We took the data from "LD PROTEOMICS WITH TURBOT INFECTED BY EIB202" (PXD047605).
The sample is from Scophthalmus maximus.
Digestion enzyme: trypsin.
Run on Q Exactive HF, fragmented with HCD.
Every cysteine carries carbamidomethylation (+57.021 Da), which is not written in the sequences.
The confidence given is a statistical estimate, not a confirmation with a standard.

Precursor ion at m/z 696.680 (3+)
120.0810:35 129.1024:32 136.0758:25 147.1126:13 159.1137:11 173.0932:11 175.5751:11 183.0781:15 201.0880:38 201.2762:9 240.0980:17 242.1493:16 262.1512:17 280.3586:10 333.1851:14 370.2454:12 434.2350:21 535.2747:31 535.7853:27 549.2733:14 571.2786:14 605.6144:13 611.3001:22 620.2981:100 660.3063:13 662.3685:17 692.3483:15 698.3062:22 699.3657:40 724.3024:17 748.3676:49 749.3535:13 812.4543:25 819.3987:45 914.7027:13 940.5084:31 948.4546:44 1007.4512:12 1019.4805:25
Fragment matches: [(262.1512, "y2"), (333.1851, "y3"), (434.2350, "y4"), (620.2981, "y6"), (748.3676, "y7"), (819.3987, "y8"), (948.4546, "y9"), (1019.4805, "y10"), (370.2454, "b3"), (699.3657, "b6"), (812.4543, "b7"), (940.5084, "b8"), (535.2747, "b9++"), (120.0810, "b2-H2O++"), (173.0932, "internal-TA"), (183.0781, "internal-EA-H2O"), (201.0880, "internal-EA"), (242.1493, "internal-QI")]
Assignment: KQIEAELQEAEAQGETASR [99%]
Mods: none
Monoisotopic mass: 2087.0131 Da
Bond coverage: 12 of 18
Precursor neutral mass: 2087.018 Da